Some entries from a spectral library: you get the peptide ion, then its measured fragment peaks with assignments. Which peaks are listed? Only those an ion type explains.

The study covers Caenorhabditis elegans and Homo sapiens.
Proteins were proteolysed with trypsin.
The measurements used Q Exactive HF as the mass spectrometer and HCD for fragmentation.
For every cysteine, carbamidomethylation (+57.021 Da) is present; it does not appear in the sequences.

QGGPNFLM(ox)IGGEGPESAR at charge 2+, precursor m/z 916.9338
- 175.119 | 2942 [y1],
- 186.088 | 933 [b2],
- 212.103 | 2817 [internal GGP],
- 269.124 | 2615 [internal GPN],
- 333.189 | 2659 [y3],
- 437.178 | 3357 [b5-NH3],
- 559.282 | 921 [y5],
- 584.246 | 7842 [b6-NH3],
- 616.304 | 4402 [y6],
- 697.332 | 1509 [b7-NH3],
- 802.372 | 1777 [y8],
- 859.392 | 10000 [y9],
- 907.931 | 2732 [precursor-H2O²⁺],
- 972.480 | 4841 [y10],
- 1055.513 | 4023 [y11-CH4SO],
- 1119.509 | 3274 [y11],
- 1168.599 | 2778 [y12-CH4SO],
- 1232.587 | 1995 [y12],
- 1315.670 | 1338 [y13-CH4SO],
- 1379.650 | 844 [y13]
ID confidence: high, 99%

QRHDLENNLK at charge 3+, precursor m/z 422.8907
- 101.071 | 2078 [a1],
- 102.056 | 1777 [imm E],
- 110.072 | 4302 [imm H],
- 129.102 | 9419 [y1-H2O],
- 130.086 | 7715 [y1-NH3],
- 147.113 | 10000 [y1],
- 203.103 | 1664 [b3-NH3²⁺],
- 211.616 | 997 [b3²⁺],
- 229.095 | 1979 [internal NN],
- 244.092 | 1005 [internal EN],
- 253.094 | 962 [internal HD],
- 260.125 | 3845 [b4-H2O²⁺],
- 260.197 | 1445 [y2],
- 260.616 | 4473 [b4-NH3²⁺],
- 267.156 | 944 [b2-H2O],
- 268.139 | 1891 [b2-NH3],
- 269.130 | 4946 [b4²⁺],
- 285.168 | 2163 [b2],
- 317.161 | 1019 [b5-NH3²⁺],
- 325.673 | 1357 [b5²⁺],
- 358.136 | 1221 [internal ENN],
- 381.681 | 937 [b6-NH3²⁺],
- 390.192 | 2559 [b6²⁺],
- 405.200 | 2007 [b3-NH3],
- 416.886 | 923 [precursor-H2O³⁺],
- 417.220 | 1021 [precursor-NH3³⁺],
- 438.211 | 2700 [b7-H2O²⁺],
- 438.704 | 2085 [b7-NH3²⁺],
- 447.215 | 3499 [b7²⁺],
- 488.284 | 1764 [y4],
- 495.231 | 2695 [b8-H2O²⁺],
- 495.727 | 2109 [b8-NH3²⁺],
- 520.227 | 2468 [b4-NH3],
- 537.251 | 4487 [b4],
- 599.314 | 1274 [y5-H2O],
- 617.323 | 2489 [y5]
ID confidence: high, 99%

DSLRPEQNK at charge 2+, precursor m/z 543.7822
- 84.045 | 826 [imm E-H2O],
- 84.081 | 4182 [imm K-NH3],
- 86.097 | 2355 [imm L/I],
- 87.056 | 935 [imm N],
- 88.040 | 685 [a1],
- 101.071 | 1103 [imm Q],
- 102.056 | 730 [imm E],
- 112.087 | 660 [imm R-NH3],
- 129.103 | 10000 [y1-H2O],
- 130.086 | 2864 [y1-NH3],
- 147.113 | 5010 [y1],
- 173.129 | 566 [internal SL-CO],
- 175.072 | 1670 [a2],
- 199.108 | 519 [internal PE-CO],
- 201.123 | 464 [internal SL],
- 203.067 | 1147 [b2],
- 209.092 | 883 [internal PE-H2O],
- 227.102 | 813 [internal PE],
- 244.130 | 1556 [y2-NH3],
- 261.156 | 2159 [y2],
- 298.142 | 670 [b3-H2O],
- 337.151 | 393 [internal PEQ-H2O],
- 355.161 | 801 [internal PEQ],
- 372.188 | 818 [y3-NH3],
- 444.258 | 409 [a4],
- 472.252 | 2698 [b4],
- 477.756 | 418 [y8-NH3²⁺],
- 486.268 | 1979 [y8²⁺],
- 534.780 | 480 [precursor-H2O²⁺],
- 535.270 | 1743 [precursor-NH3²⁺],
- 615.310 | 1219 [y5],
- 670.353 | 848 [a6],
- 698.348 | 2981 [b6],
- 754.387 | 462 [y6-NH3],
- 798.410 | 826 [a7],
- 826.407 | 2610 [b7],
- 912.456 | 643 [a8],
- 940.455 | 1324 [b8]
ID confidence: high, 98%

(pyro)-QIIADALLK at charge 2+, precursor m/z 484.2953
- 84.045 | 175 [a1],
- 84.081 | 356 [imm K-NH3],
- 86.097 | 10000 [imm L/I],
- 129.103 | 535 [y1-H2O],
- 130.086 | 410 [y1-NH3],
- 147.113 | 1295 [y1],
- 157.134 | 580 [internal IA-CO],
- 185.129 | 575 [internal IA],
- 187.071 | 284 [internal AD],
- 197.129 | 2031 [a2],
- 225.123 | 247 [b2],
- 242.185 | 164 [y2-H2O],
- 258.108 | 1350 [internal ADA],
- 260.197 | 1429 [y2],
- 298.212 | 115 [internal IIA],
- 300.155 | 1288 [internal IAD],
- 310.211 | 193 [a3],
- 338.207 | 632 [b3],
- 371.192 | 1262 [internal IADA],
- 373.282 | 404 [y3],
- 409.242 | 119 [b4],
- 413.240 | 168 [internal IIAD],
- 444.318 | 1004 [y4],
- 524.271 | 151 [b5],
- 559.346 | 1282 [y5],
- 630.383 | 3208 [y6],
- 743.467 | 460 [y7]
ID confidence: high, 99%